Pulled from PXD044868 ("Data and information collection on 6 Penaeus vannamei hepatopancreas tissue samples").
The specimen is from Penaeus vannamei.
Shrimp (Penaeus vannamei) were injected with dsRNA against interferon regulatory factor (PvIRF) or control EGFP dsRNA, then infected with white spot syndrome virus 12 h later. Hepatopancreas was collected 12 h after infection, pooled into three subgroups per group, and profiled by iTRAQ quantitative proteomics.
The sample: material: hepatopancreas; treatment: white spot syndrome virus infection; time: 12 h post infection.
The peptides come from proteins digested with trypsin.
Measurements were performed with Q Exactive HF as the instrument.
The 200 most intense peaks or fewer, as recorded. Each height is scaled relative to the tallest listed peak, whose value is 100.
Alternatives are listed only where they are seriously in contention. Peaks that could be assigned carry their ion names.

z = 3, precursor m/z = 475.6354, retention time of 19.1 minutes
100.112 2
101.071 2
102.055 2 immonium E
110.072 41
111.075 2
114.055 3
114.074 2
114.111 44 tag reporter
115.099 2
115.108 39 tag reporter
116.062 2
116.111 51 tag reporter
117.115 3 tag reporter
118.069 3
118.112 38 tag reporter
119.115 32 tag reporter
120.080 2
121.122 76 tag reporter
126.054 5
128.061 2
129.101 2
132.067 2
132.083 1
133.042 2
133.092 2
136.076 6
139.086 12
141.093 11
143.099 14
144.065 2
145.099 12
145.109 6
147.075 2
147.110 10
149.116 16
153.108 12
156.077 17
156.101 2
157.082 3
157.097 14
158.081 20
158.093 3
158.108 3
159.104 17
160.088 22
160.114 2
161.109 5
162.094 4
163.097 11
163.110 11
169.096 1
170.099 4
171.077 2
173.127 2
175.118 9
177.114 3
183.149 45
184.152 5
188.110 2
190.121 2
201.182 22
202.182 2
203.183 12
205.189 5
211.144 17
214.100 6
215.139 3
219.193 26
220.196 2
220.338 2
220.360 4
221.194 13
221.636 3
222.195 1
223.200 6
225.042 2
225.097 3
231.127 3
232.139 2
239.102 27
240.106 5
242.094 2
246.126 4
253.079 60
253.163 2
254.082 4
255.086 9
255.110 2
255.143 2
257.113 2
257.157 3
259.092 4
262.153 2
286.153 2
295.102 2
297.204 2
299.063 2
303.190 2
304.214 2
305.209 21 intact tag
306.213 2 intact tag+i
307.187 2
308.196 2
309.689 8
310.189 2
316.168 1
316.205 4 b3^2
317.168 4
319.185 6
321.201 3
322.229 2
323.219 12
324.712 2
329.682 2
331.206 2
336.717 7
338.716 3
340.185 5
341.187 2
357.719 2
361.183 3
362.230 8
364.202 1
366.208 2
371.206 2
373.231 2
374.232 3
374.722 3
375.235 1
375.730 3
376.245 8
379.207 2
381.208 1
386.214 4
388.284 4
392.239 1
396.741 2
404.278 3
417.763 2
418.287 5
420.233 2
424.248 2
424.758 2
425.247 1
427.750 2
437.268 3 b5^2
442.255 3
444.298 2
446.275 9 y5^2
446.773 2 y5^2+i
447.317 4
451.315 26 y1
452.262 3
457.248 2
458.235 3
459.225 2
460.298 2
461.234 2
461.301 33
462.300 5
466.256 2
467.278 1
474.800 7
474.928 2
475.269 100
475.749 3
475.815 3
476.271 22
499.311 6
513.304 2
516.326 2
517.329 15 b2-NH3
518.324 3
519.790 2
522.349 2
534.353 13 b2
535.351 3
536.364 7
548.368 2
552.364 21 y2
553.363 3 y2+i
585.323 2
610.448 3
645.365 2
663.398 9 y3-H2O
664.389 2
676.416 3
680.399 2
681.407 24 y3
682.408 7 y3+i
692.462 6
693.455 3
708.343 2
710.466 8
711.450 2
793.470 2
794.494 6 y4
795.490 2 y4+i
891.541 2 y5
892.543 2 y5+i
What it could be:
1) TK(itraq8)PIETK(itraq8) (70%)
Measured neutral mass: 1423.884 Da